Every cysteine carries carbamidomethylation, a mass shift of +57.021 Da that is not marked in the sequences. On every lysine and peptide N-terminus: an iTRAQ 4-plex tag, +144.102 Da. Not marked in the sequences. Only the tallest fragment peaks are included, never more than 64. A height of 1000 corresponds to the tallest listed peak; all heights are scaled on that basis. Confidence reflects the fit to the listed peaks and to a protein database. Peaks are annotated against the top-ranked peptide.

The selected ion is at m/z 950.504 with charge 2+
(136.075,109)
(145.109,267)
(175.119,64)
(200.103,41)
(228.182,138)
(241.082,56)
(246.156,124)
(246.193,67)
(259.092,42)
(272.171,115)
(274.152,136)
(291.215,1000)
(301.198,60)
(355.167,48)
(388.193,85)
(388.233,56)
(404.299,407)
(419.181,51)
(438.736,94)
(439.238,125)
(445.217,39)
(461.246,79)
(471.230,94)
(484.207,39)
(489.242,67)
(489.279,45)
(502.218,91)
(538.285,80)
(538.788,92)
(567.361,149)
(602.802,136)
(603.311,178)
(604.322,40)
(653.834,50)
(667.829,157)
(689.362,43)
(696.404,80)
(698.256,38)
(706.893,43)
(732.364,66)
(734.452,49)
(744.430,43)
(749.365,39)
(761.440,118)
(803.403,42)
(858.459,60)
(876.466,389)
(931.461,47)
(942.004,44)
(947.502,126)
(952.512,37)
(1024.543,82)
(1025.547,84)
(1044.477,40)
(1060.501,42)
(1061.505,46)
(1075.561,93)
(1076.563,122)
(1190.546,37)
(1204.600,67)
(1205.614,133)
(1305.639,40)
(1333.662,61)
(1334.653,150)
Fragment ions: y1 291.215 | y2 404.299 | y3 567.361 | y4 696.404 | y7 1024.543 | b1 274.152 | b2 388.193 | b3 489.242 | b4 761.440 | b5 876.466 | b6 947.502 | b7 1075.561 | b7^2 538.285 | b8 1204.600 | b8^2 602.802 | b3-18 471.230 | b5-18 858.459 | a1 246.156 | a3 461.246 | int. AQ 200.103 | int. EE-18 241.082 | int. EE 259.092 | int. KD 388.233 | int. TKD 489.279 | Imm-Y 136.075 | whole tag 145.109 | b7^2 isotope 538.788 | y7 isotope 1025.547 | b7 isotope 1076.563
Match: ENTKDAQEEYIK
Chance of being right: 99%
Chemical formula: C74[13C]9H134N19[15N]3O28
Calculated mass: 1898.9951 Da
Bonds covered: 11 of 11
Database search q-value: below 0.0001
Source protein: Fructose-bisphosphate aldolase (Aldoart2, A6ZI47)
Location: 319-330
Protein's organism: Mus musculus
Observed mass: 1898.993 Da

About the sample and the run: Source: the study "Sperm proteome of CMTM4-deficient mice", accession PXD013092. Taxonomy: Mus musculus. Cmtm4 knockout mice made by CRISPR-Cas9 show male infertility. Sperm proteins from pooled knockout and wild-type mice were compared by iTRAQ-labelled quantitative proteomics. Sample details: material: sperm; itraq mix: Cmtm4 knockout and wild type. The digest was prepared with trypsin. The experiment used Q Exactive as its mass spectrometer.